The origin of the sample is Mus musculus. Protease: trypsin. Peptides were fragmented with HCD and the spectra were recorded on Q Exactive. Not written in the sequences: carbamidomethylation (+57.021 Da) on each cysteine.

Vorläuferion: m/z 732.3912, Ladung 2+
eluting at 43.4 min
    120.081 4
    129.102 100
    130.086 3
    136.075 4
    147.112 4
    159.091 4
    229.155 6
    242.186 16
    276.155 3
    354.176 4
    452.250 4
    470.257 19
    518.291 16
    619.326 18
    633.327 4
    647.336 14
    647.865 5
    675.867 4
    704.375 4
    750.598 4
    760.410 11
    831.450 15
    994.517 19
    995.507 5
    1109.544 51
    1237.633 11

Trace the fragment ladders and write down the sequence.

For precursor m/z 732.3912 and charge 2+: neutral mass 1462.768 Da.

In the y series, reading runs from the C-terminus and begins at water plus a proton (19.018):
y1 147.112: +128.094 = K
y2 276.155: +129.043 = E
y(n) 518.291: +242.136 = a mass that would fit E + L/I, or K + N
y(n) 647.336: +129.045 = E
y(n) 760.410: +113.074 = L/I
y(n) 831.450: +71.040 = A
y(n) 994.517: +163.067 = Y
y(n) 1109.544: +115.027 = D
y(n) 1237.633: +128.089 = K
How far from the last y ion to MH+? 226.14 = residues not identified by this step

For the b series, read from the N-terminus and start from a proton (1.007):
b(n) 470.257: +469.250 = residues not identified by this step
b(n) 633.327: +163.070 = Y
b(n) 704.375: +71.048 = A

The steps fix <gap 226.14>KDYALE<gap 242.136>EK, where a mass stands for residues that they leave open. I and L are not distinguished.

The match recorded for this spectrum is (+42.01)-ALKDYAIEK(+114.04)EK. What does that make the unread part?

226.14 Da is (+42.01)-AL, whose residues add up to 226.132.
242.136 Da is K(+114.04), whose residues add up to 242.138.
The peptide's calculated mass is 1462.767 Da.

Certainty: 99%
Assignments:
- 129.102: y1-H2O+
- 130.086: y1-NH3+
- 136.075: immonium Y
- 147.112: y1+
- 242.186: internal LK
- 276.155: y2+
- 452.250: b4-H2O+
- 470.257: b4+
- 518.291: y3+
- 619.326: y9++
- 633.327: b5+
- 647.336: y4+
- 675.867: y10++
- 704.375: b6+
- 760.410: y5+
- 831.450: y6+
- 994.517: y7+
- 1109.544: y8+
- 1237.633: y9+